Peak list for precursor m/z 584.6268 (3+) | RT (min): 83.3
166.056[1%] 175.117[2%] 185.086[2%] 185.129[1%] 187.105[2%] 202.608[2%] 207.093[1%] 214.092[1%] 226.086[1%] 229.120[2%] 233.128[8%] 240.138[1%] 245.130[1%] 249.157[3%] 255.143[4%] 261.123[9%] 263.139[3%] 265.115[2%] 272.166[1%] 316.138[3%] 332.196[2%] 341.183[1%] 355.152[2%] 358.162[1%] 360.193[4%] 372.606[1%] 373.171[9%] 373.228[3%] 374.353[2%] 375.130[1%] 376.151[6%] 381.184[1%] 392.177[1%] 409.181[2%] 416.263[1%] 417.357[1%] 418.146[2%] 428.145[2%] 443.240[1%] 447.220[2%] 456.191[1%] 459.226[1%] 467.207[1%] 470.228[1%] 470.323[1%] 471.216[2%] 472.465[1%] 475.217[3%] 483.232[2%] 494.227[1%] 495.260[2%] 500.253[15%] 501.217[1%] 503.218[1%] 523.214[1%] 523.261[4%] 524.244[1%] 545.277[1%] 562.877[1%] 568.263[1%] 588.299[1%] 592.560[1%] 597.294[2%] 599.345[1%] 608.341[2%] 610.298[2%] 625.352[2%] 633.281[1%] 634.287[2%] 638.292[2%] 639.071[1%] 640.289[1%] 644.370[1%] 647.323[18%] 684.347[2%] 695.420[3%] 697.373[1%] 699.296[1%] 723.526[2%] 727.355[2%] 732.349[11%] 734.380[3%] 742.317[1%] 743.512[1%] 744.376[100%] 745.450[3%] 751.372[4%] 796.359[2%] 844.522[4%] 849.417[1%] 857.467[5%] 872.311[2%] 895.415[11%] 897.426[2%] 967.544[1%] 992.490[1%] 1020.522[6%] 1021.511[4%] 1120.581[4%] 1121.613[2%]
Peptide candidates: {"GSIDPYVYLPFGNGPR": "near certain, 99%"}
Mods: none
Chemical formula: C82H118N20O23
Calculated mass: 1750.8679 Da
Mass error: -5.3 ppm
Intensity explained: 62%
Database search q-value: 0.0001
Neutral mass: 1750.859 Da
Ions assigned:
744.376	y7
647.323	y6
500.253	y5
732.349	b7
895.415	b8
373.171	b4
261.123	int(PY)
233.128	int(PY-CO)
376.151	int(DPY)
1020.522	y9
857.467	y8
360.193	int(PYV)
255.143	y2-NH3
475.217	int(DPYV)
263.139	int(YV)
727.355	y7-NH3
175.117	y1
483.232	y5-NH3
633.281	b6
470.228	b5
443.240	y4
240.138	b3-H2O

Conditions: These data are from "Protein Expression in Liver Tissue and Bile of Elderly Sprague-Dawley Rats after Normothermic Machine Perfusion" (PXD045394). The material is from Rattus norvegicus. The study asks how donor age affects liver graft quality during normothermic ex vivo machine perfusion. Livers from 3- and 12-month-old rats were either perfused for 6 hours at 37 °C or kept in static cold storage as reference (6 per group). Liver tissue and bile after perfusion were analysed by label-free proteomics. Recorded for this sample: strain: Sprague-Dawley; material: liver tissue. Protease used: trypsin. Instrument used: impact II.